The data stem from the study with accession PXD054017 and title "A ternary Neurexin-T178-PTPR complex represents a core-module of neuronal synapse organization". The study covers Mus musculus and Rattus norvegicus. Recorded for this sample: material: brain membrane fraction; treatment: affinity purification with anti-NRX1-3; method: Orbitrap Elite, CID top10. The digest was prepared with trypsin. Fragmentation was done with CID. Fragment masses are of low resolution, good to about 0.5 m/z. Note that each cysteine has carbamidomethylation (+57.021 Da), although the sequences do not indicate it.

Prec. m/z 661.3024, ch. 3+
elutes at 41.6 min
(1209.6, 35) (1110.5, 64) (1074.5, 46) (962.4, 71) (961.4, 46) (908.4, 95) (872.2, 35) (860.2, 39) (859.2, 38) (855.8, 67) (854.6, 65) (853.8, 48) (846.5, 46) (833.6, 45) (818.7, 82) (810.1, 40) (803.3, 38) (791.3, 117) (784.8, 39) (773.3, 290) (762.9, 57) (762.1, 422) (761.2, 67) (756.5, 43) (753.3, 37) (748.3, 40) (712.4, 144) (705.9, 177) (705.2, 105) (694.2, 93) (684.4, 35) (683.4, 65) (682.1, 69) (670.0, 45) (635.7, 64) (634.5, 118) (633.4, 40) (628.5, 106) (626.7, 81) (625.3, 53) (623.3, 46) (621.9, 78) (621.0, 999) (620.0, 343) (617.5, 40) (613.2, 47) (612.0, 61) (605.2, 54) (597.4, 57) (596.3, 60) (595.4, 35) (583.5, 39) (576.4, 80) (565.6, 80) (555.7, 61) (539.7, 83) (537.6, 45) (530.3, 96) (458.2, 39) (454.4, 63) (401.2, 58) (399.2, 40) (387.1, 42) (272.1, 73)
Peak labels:
y2+ 272.1
y3+ 401.2
y4+ 530.3
y9++ 537.6
b12++ 555.7
b7+ 625.3
y11++ 635.7
b8-H2O+ 694.2
b8+ 712.4
y6+ 773.3
b16++ or b9-H2O+ 791.3
b10+ 908.4
y9+ 1074.5
b12+ 1110.5
b13+ 1209.6
Top hit: QPGMGPGSPVSDVDQEEPR
Chance of being right: 99%
Not ruled out: none
Calculated monoisotopic mass: 1980.8847 Da
Precursor error: +0.3 ppm
Bonds covered: 8 of 18
Source protein: Phospholipid phosphatase-related protein type 3 (Plppr3, Q7TPB0)
Residues: 634-652
Protein's organism: Mus musculus
Residues the ladder does not order: Q1-G7, P9-V10, S11-D12, D14-Q15, P18-R19